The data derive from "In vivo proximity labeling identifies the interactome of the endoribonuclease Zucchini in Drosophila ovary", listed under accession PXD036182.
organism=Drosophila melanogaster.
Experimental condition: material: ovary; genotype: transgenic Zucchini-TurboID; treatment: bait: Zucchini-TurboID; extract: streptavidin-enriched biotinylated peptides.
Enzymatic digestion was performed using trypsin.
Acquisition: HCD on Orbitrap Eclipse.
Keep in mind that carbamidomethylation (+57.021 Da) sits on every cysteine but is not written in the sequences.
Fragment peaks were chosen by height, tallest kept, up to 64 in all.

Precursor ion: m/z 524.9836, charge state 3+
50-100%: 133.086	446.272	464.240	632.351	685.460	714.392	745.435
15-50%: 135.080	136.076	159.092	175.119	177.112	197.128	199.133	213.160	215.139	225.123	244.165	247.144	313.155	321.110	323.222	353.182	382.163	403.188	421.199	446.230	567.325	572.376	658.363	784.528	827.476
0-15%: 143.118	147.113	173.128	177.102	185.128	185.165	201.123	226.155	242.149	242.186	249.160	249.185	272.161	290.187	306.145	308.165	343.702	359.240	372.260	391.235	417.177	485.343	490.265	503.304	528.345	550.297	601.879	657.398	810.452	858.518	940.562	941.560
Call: ELQFSALVLSIKPK, firm, 99%
Modifications: none; Molecular formula: C74H125N17O20; Monoisotopic mass: 1571.9287 Da; Error: +0.2 ppm; Matched intensity: 22%; Cleavages seen: 9 of 13; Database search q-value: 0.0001; Organism: Drosophila melanogaster; Neutral mass: 1571.929 Da; Order not fixed by the main ion series: E1-Q3, S5-L7
Marked peaks: y1 (147.113); a2 (215.139); b2-H2O (225.123); y2-H2O (226.155); y2 (244.165); internal SAL (272.161); internal FSA (306.145); b3-H2O (353.182); y3 (372.260); y4 (485.343); y10++ (528.345); y5 (572.376); y11++ (601.879); y12-NH3++ (657.398); y6 (685.460); y7 (784.528)